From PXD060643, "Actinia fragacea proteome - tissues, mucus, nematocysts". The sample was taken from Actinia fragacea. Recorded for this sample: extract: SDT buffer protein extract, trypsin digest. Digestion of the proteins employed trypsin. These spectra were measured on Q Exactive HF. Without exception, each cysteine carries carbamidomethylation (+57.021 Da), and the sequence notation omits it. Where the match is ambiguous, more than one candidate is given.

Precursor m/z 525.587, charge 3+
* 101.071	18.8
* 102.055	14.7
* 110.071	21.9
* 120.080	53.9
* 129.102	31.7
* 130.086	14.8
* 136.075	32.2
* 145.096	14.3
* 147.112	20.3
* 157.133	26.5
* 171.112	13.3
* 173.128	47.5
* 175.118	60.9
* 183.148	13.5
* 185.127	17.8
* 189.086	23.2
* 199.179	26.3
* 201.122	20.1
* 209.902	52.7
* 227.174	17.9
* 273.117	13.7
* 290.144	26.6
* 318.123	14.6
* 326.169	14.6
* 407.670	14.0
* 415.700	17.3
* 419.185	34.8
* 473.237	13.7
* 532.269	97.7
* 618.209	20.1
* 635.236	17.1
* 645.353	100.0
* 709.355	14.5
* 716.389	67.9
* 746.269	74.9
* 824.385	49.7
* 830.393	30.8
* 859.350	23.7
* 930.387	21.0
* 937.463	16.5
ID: YDHSDQIALLEDR (high)
Elemental formula: C67H103N19O25
Calculated mass: 1573.7372 Da
Bond coverage: 8 of 12
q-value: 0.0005
Protein match: Tropomyosin-1-like (LOC116307355, A0A6P8J928)
Position in protein: 93-105
Cleavage: one end was not made by the enzyme
Fragment matches: 175.118 -> y1 | 290.144 -> y2 | 419.185 -> y3 | 532.269 -> y4 | 645.353 -> y5 | 716.389 -> y6 | 618.209 -> b5 | 746.269 -> b6 | 859.350 -> b7 | 930.387 -> b8 | 273.117 -> y2-NH3 | 157.133 -> int. IA-CO | 185.127 -> int. IA | 199.179 -> int. LL-CO | 227.174 -> int. LL | 101.071 -> Imm-Q | 102.055 -> Imm-E | 110.071 -> Imm-H | 136.075 -> Imm-Y